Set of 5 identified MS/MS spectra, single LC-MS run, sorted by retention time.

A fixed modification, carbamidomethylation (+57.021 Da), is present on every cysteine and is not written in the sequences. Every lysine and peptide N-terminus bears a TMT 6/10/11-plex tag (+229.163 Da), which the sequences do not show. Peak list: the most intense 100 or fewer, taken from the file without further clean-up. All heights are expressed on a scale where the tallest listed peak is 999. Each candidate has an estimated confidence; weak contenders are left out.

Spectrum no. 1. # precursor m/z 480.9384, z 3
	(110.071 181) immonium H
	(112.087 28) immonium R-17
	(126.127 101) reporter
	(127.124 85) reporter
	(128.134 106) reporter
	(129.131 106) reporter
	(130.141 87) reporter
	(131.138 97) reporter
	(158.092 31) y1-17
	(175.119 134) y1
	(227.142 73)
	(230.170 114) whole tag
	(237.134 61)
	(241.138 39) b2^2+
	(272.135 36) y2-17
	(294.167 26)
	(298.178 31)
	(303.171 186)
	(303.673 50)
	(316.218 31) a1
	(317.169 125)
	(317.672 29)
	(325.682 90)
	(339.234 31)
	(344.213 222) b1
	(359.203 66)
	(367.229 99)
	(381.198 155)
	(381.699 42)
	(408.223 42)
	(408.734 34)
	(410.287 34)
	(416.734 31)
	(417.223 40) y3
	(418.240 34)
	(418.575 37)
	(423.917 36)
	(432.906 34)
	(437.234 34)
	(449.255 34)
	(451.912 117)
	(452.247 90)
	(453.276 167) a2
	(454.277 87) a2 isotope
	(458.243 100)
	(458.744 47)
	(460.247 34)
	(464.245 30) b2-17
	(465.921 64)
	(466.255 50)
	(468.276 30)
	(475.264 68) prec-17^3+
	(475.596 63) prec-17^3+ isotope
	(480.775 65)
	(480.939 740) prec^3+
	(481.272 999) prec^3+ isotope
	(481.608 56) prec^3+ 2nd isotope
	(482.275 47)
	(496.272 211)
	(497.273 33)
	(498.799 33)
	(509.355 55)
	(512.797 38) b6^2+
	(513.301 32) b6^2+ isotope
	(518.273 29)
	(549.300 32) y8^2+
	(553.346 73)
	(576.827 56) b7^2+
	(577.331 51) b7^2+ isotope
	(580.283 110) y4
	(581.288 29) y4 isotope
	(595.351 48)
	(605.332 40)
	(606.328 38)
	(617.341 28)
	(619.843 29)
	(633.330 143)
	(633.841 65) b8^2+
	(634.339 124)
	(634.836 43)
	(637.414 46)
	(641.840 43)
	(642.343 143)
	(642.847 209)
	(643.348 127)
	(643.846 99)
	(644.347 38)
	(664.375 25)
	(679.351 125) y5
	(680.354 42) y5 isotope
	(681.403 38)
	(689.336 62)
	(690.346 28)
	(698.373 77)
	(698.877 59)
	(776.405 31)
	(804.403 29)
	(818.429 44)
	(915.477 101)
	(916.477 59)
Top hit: NHPR[Dimethyl]VYQNR 85%
PTMs: dimethylation on R4

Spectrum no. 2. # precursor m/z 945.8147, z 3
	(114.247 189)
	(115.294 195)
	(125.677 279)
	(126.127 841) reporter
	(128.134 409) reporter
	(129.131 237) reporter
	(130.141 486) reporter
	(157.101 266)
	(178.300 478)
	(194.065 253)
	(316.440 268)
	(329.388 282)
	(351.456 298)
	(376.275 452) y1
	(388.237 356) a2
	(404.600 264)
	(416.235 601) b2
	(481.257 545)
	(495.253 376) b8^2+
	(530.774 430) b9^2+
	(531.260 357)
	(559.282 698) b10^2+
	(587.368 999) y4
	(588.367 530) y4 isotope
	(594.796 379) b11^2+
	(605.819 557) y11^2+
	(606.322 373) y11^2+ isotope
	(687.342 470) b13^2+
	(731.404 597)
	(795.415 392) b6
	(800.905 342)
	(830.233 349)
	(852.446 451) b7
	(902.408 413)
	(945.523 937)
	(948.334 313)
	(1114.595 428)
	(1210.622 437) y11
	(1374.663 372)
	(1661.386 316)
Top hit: GEPGPQGHAGAQGPPGPPGNNGSPGGK as its M+1 isotope 90%
PTMs: only the fixed ones | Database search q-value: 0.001 | From protein: Collagen alpha-1(III) chain (Col3a1, P08121) | Organism: Mus musculus

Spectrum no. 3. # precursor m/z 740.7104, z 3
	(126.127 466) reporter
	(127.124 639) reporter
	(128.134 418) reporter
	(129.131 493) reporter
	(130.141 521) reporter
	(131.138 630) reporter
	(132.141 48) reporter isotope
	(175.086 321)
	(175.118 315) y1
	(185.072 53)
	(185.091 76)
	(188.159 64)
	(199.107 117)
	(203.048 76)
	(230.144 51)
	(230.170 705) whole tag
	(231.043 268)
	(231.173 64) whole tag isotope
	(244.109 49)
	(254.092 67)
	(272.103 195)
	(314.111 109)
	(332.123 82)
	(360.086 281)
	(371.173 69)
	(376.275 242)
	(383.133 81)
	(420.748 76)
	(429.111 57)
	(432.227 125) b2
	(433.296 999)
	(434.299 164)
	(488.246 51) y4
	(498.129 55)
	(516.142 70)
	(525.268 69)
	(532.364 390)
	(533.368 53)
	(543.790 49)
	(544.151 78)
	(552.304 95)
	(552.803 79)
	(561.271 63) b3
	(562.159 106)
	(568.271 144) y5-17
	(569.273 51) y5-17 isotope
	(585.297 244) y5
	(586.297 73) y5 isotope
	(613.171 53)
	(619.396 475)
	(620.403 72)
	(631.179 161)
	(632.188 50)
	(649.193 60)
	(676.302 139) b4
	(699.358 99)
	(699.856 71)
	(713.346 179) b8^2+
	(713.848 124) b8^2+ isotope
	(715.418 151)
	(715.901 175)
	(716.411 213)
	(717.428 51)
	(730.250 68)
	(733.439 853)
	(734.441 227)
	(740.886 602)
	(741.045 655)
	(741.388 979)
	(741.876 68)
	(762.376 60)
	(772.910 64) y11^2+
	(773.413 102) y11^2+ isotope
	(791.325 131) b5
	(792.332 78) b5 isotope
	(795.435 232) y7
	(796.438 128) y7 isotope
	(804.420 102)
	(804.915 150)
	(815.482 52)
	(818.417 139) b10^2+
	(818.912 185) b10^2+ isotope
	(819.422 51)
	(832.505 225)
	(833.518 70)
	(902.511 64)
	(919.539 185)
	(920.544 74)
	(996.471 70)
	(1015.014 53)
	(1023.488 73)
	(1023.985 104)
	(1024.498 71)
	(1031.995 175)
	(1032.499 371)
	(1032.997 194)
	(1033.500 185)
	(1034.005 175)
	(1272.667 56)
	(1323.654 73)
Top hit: SDEDDW[Trp->Kynurenin]SKPLPPSER 90%
PTMs: oxidation to kynurenine on W6 | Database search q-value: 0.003

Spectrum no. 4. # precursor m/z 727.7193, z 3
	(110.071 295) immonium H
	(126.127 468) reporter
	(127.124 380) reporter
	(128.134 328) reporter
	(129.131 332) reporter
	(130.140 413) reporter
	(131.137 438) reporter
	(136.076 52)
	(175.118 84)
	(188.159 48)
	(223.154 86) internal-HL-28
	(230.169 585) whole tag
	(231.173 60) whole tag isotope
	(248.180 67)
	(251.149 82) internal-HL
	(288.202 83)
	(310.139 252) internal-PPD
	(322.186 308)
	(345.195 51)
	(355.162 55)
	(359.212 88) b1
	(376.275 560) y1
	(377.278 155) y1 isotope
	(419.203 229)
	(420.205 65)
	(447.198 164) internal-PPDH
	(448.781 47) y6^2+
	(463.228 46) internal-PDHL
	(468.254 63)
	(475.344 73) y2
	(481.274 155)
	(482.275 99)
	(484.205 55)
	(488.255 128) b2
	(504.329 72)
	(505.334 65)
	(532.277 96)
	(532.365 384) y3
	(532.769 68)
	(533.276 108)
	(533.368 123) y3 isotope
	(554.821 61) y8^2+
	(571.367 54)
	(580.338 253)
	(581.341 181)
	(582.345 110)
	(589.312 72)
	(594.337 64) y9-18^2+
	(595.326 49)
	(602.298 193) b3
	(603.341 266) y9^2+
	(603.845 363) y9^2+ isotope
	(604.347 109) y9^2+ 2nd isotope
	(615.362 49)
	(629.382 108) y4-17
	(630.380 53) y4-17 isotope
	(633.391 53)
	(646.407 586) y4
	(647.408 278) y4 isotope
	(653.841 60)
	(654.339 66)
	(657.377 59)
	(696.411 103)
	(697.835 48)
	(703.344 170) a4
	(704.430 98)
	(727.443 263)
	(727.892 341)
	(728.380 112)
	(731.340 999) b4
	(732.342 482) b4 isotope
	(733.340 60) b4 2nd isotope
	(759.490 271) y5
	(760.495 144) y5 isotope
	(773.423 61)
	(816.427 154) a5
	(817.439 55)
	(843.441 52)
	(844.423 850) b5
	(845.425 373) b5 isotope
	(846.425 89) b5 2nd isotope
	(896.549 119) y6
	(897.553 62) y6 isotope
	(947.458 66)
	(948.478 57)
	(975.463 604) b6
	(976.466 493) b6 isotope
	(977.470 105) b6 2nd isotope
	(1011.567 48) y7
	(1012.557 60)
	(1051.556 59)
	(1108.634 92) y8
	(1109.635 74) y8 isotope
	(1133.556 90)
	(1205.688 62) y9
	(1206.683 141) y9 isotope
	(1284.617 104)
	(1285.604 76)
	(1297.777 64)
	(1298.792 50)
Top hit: EENEIMPPDHLNGVK as its M+1 isotope 99%
PTMs: only the fixed ones | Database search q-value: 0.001 | From protein: 45 kDa calcium-binding protein (Sdf4, Q61112) | Organism: Mus musculus

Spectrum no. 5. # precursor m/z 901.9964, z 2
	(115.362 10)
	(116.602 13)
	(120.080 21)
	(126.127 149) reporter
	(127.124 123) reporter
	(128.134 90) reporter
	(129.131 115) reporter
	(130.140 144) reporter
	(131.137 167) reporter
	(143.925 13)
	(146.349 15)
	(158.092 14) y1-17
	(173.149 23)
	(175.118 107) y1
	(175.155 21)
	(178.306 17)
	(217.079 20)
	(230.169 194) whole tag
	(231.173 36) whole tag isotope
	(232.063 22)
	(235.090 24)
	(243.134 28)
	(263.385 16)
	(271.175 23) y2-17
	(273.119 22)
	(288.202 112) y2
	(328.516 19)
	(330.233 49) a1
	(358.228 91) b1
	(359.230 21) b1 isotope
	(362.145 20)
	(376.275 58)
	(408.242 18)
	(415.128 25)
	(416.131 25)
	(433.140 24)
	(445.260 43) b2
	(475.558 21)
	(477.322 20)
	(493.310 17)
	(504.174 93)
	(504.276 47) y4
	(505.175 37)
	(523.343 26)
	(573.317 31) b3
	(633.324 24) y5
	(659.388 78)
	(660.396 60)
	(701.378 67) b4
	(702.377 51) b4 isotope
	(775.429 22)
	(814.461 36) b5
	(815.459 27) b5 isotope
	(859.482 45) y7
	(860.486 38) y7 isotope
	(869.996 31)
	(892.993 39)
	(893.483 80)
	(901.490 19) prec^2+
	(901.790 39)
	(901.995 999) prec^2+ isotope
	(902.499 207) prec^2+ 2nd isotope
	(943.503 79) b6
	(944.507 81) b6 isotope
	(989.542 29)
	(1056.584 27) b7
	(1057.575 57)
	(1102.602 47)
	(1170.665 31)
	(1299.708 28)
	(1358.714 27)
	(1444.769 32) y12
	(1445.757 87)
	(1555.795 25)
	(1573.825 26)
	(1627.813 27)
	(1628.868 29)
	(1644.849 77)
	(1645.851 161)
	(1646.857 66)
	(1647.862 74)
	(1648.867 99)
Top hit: QSQQLELLESELR as its M+1 isotope 99%
PTMs: only the fixed ones | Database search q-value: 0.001

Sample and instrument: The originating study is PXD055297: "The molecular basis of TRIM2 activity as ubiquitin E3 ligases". Species listed for the study: Homo sapiens and Mus musculus. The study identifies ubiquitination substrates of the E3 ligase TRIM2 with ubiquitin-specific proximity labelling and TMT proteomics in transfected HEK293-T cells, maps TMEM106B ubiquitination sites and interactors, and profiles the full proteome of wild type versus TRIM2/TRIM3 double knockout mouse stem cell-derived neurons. Sample conditions: method: TMT isobaric labelling, high pH reversed-phase fractionation, nanoLC-MS/MS DDA; fraction: fraction 7. Protein cleavage by trypsin. Method used for fragmentation: HCD.